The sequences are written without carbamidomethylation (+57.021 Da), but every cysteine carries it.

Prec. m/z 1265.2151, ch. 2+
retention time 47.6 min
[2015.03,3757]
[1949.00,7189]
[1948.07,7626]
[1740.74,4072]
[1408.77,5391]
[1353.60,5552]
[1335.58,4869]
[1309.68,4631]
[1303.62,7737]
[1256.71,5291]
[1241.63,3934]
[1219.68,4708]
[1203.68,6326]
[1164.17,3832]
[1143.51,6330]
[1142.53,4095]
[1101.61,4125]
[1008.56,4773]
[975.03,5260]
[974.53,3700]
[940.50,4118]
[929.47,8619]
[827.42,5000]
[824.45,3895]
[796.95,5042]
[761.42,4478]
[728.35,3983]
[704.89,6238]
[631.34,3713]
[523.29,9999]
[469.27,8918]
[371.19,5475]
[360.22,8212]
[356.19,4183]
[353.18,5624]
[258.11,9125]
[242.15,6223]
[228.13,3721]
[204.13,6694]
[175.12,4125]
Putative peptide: IAGINIPDHK(ac)HAVIALTSIYGVGK (fairly confident)
Modifications: acetylation on K10 | Elemental formula: C116H189N31O32 | Calculated monoisotopic mass: 2528.4115 Da | Backbone bonds with an ion: 12 of 23 | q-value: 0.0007 | Neutral mass: 2528.416 Da
Fragment matches: y2 at 204.13, internal IN at 228.13, b3 at 242.15, internal AGIN at 356.19, y4 at 360.22, b5 at 469.27, y5 at 523.29, b13²⁺ at 704.89, internal PDHK(ac)HA at 728.35, b14²⁺ at 761.42, b15²⁺ at 796.95, y8 at 824.45, y18²⁺ at 974.53, y18²⁺ 13C at 975.03, y10 at 1008.56, b10 at 1101.61, y22-H2O²⁺ at 1164.17, y12-NH3 at 1203.68, parent-NH3²⁺ at 1256.71, b12 at 1309.68, b13 at 1408.77, y18 at 1948.07

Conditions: Sample conditions: method: data-dependent acquisition. The peptides come from proteins digested with trypsin. The experiment used HCD for fragmentation.